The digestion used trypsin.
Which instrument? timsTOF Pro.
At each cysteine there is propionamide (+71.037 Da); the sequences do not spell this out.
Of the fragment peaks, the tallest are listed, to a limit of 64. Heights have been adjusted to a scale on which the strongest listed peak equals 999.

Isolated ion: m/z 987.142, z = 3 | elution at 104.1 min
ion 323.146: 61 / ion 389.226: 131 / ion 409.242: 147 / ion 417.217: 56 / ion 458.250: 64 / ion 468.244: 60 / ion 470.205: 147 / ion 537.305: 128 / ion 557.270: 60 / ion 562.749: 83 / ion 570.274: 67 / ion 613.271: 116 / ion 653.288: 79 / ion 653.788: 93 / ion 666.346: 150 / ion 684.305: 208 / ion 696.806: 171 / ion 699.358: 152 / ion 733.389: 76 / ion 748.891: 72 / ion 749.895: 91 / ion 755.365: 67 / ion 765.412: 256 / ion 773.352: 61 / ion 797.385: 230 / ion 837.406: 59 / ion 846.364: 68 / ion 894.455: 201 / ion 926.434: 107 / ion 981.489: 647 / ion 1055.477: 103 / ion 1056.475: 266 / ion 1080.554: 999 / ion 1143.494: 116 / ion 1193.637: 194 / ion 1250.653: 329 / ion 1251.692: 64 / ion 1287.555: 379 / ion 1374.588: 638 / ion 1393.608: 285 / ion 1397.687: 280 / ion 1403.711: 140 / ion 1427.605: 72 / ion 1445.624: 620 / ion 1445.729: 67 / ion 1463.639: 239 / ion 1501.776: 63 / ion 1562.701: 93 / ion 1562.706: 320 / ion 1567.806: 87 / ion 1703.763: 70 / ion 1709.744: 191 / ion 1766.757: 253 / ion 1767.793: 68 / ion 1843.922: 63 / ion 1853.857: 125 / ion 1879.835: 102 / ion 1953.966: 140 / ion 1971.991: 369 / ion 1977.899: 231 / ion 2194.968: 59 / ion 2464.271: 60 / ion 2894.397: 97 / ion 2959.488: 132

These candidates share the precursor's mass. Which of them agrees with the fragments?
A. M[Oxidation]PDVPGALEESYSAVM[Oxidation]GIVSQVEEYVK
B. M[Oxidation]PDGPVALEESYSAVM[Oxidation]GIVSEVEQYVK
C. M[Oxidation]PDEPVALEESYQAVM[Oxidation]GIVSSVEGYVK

M[Oxidation]PDGPVALEESYSAVM[Oxidation]GIVSEVEQYVK, listed as B.

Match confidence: near certain, 99%
Peak labels: {"y9+": 1080.55, "y8+": 981.49, "b13-H2O+": 1374.59, "b14-H2O+": 1445.62, "b12-H2O+": 1287.56, "y11+": 1250.65, "b15+": 1562.71, "y12+": 1397.69, "y6+": 765.41, "b17+": 1766.76, "b14+": 1463.64, "b8+": 797.39, "b7+": 684.31, "y7+": 894.46, "y10+": 1193.64, "b16+": 1709.74, "y12++": 699.36, "y5+": 666.35, "y3+": 409.24, "y4+": 537.31, "b6+": 613.27, "b9+": 926.43, "b10+": 1055.48, "b18+": 1879.84, "y14+": 1567.81, "b8-CH4SO+": 733.39, "y13++": 748.89, "b21+": 2194.97, "internal-VM[Oxidation]GI": 417.22}